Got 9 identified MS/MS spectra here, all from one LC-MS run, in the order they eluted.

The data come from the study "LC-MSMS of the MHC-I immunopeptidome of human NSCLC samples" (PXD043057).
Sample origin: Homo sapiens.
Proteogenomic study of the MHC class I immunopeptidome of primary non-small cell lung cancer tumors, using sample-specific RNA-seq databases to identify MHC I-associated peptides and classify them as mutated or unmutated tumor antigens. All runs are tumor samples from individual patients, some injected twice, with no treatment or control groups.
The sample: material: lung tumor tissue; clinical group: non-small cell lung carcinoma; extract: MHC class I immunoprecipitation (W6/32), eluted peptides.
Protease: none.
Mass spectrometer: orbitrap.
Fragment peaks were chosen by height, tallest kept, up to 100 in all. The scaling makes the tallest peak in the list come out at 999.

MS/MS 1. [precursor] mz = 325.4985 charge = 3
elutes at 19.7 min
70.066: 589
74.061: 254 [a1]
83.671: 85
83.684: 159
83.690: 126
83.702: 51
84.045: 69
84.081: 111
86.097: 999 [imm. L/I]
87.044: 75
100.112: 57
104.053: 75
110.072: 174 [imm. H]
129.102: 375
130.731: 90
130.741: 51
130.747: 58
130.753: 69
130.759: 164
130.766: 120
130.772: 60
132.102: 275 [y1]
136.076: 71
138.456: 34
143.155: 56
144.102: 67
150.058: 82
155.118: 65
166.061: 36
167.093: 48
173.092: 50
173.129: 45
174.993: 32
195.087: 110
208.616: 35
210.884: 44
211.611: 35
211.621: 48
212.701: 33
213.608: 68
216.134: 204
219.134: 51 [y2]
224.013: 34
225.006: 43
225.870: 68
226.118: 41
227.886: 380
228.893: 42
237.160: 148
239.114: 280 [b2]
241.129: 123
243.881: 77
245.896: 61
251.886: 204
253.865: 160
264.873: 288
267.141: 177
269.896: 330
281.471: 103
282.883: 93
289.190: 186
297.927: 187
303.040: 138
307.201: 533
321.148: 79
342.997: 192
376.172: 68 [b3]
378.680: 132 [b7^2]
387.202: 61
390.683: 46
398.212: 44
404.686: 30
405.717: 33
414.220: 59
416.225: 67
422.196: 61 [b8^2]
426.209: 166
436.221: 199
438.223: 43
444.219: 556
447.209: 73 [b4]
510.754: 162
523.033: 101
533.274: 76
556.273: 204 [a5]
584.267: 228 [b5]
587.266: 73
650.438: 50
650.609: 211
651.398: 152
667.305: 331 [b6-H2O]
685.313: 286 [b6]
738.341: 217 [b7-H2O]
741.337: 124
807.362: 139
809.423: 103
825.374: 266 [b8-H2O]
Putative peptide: THHAHTASL, 0.99

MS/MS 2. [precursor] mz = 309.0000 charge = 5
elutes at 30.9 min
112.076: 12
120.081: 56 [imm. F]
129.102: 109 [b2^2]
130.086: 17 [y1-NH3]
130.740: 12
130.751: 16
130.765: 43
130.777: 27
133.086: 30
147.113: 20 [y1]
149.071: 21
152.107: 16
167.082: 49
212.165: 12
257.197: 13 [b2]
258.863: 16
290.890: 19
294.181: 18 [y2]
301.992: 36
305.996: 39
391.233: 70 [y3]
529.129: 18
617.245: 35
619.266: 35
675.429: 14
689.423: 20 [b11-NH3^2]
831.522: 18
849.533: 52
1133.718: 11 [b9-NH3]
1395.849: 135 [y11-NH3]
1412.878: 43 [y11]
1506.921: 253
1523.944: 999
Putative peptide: KKKKFSFKKPFK, 0.90

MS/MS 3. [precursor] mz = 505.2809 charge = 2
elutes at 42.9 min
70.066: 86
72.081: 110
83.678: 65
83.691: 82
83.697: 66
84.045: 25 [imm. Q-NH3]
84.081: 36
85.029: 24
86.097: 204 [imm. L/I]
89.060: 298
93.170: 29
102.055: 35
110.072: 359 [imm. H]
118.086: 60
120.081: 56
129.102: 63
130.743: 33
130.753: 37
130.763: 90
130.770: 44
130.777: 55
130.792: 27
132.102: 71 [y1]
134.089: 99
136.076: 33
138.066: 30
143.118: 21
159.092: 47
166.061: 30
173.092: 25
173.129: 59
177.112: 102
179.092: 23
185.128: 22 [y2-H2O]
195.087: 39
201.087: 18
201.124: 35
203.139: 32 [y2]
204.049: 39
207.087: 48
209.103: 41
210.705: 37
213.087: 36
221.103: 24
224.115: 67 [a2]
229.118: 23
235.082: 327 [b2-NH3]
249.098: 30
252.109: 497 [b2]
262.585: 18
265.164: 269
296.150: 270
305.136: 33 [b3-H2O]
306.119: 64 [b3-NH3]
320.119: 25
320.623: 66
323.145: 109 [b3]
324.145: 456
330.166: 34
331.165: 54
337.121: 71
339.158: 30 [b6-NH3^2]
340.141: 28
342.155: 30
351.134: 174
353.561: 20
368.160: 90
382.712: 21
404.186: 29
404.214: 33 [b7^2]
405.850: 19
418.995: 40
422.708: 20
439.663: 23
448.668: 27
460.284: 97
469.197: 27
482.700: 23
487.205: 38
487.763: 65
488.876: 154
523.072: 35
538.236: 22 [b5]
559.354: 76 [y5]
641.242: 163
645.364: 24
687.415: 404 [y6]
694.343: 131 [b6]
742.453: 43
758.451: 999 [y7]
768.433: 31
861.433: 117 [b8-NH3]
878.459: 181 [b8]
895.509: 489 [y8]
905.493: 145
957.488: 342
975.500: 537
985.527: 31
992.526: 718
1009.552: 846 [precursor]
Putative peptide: NHAQSRIAL, 0.99

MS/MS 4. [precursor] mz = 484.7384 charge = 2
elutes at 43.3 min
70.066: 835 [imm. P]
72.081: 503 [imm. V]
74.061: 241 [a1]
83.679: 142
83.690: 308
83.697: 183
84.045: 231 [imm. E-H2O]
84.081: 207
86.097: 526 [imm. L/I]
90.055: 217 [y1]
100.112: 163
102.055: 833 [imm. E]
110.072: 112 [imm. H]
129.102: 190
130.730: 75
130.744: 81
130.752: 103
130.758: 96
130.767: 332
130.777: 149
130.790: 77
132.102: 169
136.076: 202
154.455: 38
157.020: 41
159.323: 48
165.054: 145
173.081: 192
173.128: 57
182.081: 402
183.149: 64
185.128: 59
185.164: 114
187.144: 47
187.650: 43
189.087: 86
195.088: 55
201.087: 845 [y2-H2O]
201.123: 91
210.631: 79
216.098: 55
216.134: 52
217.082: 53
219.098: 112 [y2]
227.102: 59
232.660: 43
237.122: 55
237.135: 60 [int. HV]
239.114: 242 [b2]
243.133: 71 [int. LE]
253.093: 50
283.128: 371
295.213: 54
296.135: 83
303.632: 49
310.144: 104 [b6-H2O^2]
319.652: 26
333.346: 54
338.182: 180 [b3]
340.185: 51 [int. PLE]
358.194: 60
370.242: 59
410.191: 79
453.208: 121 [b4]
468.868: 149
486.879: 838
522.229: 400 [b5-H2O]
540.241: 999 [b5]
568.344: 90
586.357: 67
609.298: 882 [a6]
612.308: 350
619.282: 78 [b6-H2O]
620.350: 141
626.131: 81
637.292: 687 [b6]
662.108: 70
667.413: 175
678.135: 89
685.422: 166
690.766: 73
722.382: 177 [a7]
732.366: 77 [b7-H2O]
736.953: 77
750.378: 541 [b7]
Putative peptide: THVDSPLEA, 0.99

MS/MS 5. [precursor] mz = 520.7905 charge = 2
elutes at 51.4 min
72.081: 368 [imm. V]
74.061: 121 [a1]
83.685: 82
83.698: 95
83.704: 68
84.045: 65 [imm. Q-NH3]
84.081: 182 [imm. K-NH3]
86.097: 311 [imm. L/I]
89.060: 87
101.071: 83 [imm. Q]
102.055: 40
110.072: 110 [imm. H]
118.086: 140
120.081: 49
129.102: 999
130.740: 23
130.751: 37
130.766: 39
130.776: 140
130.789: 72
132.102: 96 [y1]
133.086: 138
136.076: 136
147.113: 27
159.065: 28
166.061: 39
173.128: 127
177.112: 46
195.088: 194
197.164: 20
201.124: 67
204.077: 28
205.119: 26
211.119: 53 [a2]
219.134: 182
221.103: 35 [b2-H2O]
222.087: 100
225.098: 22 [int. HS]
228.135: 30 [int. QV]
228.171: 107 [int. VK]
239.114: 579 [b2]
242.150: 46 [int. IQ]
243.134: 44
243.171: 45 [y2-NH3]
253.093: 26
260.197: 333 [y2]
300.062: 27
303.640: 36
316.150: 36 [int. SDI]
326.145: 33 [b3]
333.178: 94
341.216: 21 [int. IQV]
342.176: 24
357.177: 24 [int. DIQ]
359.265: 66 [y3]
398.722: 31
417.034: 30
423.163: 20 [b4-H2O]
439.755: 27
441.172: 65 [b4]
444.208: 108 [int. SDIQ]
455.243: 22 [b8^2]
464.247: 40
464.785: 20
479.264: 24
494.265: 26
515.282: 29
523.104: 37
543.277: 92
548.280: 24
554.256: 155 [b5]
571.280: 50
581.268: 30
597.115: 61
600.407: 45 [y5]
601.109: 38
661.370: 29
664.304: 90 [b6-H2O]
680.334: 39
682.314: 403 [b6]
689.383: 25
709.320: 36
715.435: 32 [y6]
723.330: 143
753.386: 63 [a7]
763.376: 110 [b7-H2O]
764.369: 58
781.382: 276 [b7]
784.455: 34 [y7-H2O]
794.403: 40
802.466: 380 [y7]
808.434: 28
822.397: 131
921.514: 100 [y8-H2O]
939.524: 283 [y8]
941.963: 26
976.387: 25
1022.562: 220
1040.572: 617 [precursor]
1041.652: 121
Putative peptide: THSDIQVKL, 0.99

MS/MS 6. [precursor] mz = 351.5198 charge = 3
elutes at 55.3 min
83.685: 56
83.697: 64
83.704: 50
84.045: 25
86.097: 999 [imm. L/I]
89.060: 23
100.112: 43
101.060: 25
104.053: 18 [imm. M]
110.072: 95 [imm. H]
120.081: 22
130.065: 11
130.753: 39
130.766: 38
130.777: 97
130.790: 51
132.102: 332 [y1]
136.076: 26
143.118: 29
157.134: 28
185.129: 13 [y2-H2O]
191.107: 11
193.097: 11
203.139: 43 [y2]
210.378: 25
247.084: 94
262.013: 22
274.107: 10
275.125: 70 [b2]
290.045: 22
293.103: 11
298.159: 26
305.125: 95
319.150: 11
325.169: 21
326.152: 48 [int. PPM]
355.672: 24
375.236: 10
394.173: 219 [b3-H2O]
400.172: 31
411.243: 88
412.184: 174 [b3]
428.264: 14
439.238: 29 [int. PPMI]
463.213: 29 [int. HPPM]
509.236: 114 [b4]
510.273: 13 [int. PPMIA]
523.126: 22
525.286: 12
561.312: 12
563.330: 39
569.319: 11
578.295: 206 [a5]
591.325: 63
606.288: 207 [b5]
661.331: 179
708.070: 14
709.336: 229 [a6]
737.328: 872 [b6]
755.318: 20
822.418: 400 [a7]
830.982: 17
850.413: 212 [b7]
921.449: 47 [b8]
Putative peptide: HHHPPMIAL, 0.99

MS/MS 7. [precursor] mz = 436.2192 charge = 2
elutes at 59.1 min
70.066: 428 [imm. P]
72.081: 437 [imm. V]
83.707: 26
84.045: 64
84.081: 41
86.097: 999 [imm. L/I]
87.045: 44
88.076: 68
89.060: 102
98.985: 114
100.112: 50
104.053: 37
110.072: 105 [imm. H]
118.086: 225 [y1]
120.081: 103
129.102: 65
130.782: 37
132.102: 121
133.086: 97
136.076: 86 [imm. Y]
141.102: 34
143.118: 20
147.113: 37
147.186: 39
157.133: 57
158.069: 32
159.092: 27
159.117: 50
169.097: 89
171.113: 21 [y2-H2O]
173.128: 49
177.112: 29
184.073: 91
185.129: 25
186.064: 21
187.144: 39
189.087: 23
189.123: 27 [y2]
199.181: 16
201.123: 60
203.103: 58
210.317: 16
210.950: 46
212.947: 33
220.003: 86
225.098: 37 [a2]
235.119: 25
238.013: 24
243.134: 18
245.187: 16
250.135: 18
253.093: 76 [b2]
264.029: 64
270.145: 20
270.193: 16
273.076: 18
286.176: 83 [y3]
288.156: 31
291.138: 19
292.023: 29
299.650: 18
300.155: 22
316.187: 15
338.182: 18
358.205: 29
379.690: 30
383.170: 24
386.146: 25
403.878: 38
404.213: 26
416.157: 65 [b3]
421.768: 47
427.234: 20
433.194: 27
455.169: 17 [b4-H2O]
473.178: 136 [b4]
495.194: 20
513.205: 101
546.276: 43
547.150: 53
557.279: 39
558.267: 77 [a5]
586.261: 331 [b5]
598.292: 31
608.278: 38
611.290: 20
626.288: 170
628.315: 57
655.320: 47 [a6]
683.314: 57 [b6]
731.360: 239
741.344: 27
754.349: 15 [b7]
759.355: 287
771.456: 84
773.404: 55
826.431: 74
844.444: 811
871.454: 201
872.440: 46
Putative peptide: DHYGLPAV, 0.99

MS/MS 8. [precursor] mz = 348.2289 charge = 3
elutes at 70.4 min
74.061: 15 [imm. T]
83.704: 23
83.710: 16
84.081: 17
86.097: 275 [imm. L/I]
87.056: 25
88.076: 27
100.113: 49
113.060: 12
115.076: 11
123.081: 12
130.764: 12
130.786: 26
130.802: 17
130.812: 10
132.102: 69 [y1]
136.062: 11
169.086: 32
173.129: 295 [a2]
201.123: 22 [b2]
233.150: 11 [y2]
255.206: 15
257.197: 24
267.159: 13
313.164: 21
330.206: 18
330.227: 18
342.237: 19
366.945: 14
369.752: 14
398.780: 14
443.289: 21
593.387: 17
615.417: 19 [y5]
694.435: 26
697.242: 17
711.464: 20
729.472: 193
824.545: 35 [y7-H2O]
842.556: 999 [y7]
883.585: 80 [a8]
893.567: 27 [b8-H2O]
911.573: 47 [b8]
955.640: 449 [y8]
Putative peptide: SLARIRLTL, 0.99

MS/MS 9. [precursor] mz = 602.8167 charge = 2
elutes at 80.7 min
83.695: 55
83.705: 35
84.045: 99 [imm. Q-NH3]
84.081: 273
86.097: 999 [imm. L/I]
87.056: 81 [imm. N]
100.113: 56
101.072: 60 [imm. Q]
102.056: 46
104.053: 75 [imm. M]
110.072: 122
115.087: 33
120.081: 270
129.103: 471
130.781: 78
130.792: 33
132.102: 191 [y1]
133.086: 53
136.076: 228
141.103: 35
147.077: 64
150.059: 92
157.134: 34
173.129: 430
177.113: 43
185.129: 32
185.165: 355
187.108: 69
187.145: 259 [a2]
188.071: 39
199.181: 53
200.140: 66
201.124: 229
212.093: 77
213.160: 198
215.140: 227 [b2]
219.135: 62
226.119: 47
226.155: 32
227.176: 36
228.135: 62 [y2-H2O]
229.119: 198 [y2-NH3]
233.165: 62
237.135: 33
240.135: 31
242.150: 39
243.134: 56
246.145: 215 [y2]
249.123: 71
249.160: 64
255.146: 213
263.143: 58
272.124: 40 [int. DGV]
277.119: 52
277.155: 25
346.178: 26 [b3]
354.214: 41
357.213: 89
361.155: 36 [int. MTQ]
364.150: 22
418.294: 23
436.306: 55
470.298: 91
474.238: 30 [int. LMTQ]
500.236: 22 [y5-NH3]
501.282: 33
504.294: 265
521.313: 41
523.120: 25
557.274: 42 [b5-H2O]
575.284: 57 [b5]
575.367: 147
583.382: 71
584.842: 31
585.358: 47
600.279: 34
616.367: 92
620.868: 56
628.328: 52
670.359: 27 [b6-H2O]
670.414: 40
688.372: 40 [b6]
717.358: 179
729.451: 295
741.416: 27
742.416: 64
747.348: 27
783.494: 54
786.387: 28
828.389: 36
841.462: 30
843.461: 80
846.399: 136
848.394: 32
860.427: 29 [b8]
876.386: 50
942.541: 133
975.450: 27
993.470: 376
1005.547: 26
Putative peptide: TLMTQIDGVNL, 0.98